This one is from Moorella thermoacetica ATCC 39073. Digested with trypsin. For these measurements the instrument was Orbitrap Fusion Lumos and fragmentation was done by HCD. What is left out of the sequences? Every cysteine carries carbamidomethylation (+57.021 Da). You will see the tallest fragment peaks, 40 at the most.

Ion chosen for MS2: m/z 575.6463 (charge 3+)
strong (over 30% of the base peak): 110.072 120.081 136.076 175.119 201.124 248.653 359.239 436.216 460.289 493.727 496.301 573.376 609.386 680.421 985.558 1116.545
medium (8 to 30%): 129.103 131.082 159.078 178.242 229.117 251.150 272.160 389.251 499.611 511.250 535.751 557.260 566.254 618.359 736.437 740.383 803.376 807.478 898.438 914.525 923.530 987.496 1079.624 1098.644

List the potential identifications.
DLFNHLASFAIHLAR
Conf.: very high

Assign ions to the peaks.
110.07 -> immonium H | 120.08 -> immonium F | 131.08 -> internal AS-CO | 159.08 -> internal AS | 175.12 -> y1 | 201.12 -> a2 | 229.12 -> b2 | 248.65 -> y4++ | 251.15 -> internal HL | 272.16 -> internal LAS | 359.24 -> y3 | 496.30 -> y4 | 499.61 -> y13+++ | 609.39 -> y5 | 618.36 -> y11++ | 680.42 -> y6 | 740.38 -> b6 | 898.44 -> b8 | 914.53 -> y8 | 985.56 -> y9 | 1098.64 -> y10 | 1116.55 -> b10